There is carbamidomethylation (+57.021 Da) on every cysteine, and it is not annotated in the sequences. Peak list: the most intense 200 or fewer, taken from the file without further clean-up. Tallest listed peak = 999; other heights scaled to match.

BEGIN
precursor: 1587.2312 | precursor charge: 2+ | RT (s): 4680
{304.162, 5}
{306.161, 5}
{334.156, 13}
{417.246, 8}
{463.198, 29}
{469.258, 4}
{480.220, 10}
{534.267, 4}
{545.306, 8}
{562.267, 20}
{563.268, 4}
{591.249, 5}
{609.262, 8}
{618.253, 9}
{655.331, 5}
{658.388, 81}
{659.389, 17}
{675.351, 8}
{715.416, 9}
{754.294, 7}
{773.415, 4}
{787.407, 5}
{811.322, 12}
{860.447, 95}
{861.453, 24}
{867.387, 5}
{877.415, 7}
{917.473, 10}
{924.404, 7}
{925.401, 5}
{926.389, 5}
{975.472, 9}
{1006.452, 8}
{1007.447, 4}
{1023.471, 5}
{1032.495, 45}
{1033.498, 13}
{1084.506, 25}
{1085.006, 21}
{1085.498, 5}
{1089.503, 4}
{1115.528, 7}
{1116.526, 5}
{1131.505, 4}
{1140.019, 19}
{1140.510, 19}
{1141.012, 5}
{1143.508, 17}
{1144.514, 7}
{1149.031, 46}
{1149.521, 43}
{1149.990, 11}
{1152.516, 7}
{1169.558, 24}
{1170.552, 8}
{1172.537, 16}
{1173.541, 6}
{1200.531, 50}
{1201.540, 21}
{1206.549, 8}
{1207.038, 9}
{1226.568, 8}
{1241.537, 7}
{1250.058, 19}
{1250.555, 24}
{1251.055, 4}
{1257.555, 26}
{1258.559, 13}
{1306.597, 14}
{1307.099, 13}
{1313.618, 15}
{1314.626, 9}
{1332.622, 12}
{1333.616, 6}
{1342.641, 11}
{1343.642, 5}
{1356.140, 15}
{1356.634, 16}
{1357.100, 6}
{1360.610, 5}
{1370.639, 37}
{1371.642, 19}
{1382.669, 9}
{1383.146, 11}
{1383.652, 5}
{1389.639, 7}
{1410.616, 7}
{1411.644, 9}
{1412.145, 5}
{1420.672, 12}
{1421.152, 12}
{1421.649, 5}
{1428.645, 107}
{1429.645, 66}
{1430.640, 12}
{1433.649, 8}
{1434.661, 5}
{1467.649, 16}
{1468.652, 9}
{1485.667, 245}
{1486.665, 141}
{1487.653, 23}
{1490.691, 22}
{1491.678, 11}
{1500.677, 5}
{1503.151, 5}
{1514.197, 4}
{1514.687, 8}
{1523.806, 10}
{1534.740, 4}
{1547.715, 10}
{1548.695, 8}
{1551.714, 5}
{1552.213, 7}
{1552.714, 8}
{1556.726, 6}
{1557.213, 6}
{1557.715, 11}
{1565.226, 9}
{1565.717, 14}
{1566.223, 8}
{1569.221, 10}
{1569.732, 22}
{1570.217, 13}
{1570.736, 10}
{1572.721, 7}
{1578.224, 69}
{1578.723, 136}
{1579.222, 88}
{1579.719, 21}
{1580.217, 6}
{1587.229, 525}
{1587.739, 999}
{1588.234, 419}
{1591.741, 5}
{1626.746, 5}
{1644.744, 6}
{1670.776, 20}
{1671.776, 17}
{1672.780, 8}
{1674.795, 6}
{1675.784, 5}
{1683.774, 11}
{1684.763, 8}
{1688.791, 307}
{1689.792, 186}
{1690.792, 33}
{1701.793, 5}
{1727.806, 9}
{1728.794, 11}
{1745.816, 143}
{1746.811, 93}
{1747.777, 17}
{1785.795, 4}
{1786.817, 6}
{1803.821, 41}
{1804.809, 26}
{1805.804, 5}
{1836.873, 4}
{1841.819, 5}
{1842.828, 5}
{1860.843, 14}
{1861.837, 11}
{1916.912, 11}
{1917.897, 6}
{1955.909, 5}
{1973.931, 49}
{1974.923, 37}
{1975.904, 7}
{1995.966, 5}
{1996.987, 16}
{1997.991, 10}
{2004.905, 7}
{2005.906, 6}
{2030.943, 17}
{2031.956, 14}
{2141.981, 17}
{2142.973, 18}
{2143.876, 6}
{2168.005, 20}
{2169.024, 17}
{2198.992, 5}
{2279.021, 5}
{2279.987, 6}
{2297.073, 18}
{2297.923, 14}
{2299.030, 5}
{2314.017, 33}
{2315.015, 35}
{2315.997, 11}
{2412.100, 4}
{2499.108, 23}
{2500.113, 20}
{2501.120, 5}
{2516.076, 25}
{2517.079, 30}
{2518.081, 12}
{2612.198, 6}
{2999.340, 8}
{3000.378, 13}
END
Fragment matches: no assignments
Leading candidate: no peptide assigned

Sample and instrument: Organism(s): Homo sapiens. The sample: material: cells; extract: anti-Flag immunoprecipitation. Peptides were produced with trypsin as the protease. Spectra were recorded on Q Exactive HF using HCD fragmentation.